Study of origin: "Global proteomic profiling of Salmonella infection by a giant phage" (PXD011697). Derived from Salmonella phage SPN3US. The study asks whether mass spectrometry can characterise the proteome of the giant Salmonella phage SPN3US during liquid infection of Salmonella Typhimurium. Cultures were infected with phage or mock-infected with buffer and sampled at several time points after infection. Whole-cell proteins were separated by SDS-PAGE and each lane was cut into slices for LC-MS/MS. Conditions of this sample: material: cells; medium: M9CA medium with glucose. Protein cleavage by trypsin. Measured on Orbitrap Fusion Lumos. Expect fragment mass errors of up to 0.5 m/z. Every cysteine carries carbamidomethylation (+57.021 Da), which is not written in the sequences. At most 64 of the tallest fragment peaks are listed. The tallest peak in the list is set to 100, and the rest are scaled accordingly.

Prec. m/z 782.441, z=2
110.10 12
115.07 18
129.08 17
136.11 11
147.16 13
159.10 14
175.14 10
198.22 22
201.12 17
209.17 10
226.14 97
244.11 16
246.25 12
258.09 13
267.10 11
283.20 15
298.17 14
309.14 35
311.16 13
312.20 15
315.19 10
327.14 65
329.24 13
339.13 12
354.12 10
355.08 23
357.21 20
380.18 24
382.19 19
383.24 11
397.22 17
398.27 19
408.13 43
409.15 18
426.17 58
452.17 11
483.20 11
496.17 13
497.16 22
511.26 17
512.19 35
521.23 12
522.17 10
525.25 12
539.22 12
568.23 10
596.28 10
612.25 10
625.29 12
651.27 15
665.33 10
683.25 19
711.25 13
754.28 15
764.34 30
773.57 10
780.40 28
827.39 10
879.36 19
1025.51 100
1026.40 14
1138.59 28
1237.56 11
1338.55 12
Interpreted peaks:
m/z 110.10: imm H
m/z 129.08: y1-18
m/z 147.16: y1
m/z 198.22: a2
m/z 226.14: b2
m/z 246.25: y2
m/z 309.14: b3-18
m/z 327.14: b3
m/z 357.21: y3-18
m/z 398.27: a4
m/z 408.13: b4-18
m/z 426.17: b4
m/z 511.26: a5
m/z 512.19: y4
m/z 521.23: b5-18
m/z 539.22: b5
m/z 625.29: y5
m/z 773.57: precursor-18^2
m/z 827.39: y7
m/z 1025.51: y9
m/z 1026.40: y9 isotope
m/z 1138.59: y10
m/z 1237.56: y11
Sequence: PQTVLPTTTLHEVK (99%)
Calculated mass: 1562.8668 Da
Explained intensity: 53%
Bonds covered: 9 of 13
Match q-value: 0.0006
Observed mass: 1562.867 Da